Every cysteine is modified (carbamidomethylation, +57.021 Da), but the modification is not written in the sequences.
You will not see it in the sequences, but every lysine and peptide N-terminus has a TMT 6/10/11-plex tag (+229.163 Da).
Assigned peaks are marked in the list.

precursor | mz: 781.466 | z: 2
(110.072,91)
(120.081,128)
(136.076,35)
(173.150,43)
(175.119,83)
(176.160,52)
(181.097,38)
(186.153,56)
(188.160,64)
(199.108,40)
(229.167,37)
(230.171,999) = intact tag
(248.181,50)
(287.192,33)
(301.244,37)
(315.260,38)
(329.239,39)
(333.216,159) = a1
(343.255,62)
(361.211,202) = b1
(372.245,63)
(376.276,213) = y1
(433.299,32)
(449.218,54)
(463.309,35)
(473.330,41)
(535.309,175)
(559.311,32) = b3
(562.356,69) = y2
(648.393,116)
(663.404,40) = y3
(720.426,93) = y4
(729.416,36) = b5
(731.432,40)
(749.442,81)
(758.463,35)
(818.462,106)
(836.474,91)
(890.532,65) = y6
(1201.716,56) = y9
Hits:
  MPTLGLGTWK - 99%
PTMs: only the fixed ones
Calculated monoisotopic mass: 1560.9104 Da
Bonds covered: 8 of 9
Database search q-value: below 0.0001
Source protein: Aldo-keto reductase family 1 member B1 (Akr1b1, P45376)
Species: Mus musculus
Order taken from the database: P2-T3

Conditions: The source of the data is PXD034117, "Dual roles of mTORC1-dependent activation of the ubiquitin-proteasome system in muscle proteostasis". The biological source of the sample is Mus musculus. The sample: material: skeletal muscle. Protein cleavage by trypsin. Recorded on Q Exactive HF.